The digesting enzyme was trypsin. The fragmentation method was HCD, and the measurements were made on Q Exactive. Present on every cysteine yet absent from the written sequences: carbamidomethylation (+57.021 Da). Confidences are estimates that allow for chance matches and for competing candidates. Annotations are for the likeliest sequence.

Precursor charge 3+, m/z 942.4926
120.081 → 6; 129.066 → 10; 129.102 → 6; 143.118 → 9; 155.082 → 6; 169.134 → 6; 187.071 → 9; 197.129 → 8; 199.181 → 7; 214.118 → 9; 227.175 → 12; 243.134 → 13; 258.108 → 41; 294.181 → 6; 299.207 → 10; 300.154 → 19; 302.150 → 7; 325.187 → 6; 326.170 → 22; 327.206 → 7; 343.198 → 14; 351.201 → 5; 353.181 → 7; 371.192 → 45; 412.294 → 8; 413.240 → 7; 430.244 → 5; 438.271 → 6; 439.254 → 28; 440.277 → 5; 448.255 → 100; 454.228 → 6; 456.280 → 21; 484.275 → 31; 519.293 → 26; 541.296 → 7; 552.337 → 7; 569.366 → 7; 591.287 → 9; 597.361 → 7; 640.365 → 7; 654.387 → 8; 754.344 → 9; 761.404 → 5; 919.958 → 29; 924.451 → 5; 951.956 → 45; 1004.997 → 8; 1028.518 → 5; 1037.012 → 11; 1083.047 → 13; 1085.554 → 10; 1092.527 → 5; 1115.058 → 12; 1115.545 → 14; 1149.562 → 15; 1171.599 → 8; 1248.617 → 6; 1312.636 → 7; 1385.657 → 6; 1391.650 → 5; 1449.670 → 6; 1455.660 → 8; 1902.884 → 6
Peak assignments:
y2+: 294.181
y3+: 351.201
y4+: 448.255
y5+: 519.293
y10+: 1092.527
y11+: 1149.562
y12+: 1312.636
y13+: 1449.670
y17+: 1902.884
y17++: 951.956
y19++: 1037.012
y21++: 1115.058
y22++: 1171.599
b2+: 129.066
b3+: 258.108
b4+: 371.192
b5+: 484.275
b6+: 597.361
b7+: 654.387
y1-H2O+: 129.102
y4-H2O+: 430.244
y17-CH4SO++: 919.958
b4-H2O+: 353.181
a4+: 343.198
a5+: 456.280
a6+: 569.366
int(GP): 155.082
int(PV-CO): 169.134
int(GE): 187.071
int(PV): 197.129
int(LL-CO): 199.181
int(GVG): 214.118
int(LL): 227.175
int(EL): 243.134
int(GEL): 300.154
int(PGF): 302.150
int(PVE): 326.170
int(GELL): 413.240
int(IPVE): 439.254
int(PVEQ): 454.228
int(PVEQH): 591.287
imm F: 120.081
Best hit: AGELLLGVGIPVEQHYGPM(ox)SEIAPGFK
Reliability: very strong
Modified residues: oxidation on M19; Elemental formula: C129H201N31O38S; Mass error: +3.2 ppm; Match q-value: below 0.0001; Order not fixed by the main ion series: A1-G2, G9-I10, P11-Q14, P18-I22, F26-K27